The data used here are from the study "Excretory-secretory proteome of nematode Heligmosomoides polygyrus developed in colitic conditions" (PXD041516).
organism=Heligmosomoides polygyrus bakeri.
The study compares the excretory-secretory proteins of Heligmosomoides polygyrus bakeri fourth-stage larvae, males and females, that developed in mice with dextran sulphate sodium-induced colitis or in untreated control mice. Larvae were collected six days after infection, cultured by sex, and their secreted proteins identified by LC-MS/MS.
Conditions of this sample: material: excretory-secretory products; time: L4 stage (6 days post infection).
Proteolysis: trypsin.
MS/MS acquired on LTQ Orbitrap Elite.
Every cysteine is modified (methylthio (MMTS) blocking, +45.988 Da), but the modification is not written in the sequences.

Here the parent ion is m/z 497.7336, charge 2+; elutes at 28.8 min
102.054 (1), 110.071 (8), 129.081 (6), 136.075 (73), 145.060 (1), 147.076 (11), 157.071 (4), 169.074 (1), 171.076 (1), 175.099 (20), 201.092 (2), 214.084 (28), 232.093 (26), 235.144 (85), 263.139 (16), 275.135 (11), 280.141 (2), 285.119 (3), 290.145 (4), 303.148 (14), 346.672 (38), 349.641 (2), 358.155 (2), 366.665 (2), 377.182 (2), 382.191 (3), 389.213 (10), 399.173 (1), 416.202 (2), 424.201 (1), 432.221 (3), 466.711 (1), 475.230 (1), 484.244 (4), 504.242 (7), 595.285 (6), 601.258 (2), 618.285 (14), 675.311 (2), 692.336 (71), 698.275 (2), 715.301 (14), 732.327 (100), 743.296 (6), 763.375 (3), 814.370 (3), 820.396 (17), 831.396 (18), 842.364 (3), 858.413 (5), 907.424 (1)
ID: YVNNDVDR, very strong
Modified residues: none | Molecular formula: C41H63N13O16 | Monoisotopic mass: 993.4516 Da | Cleavages seen: 6 of 7 | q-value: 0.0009 | Protein's organism: Heligmosomoides polygyrus | Observed mass: 993.453 Da | Order not fixed by the main ion series: D7-R8
Labelled peaks:
imm. Y	136.075
a2	235.144
b2	263.139
y2	290.145
y6-NH3^2+	358.155
y6^2+	366.665
b3	377.182
y3	389.213
y7^2+	416.202
y4	504.242
y5-NH3	601.258
y5	618.285
y6-NH3	715.301
y6	732.327
y7-NH3	814.370
y7	831.396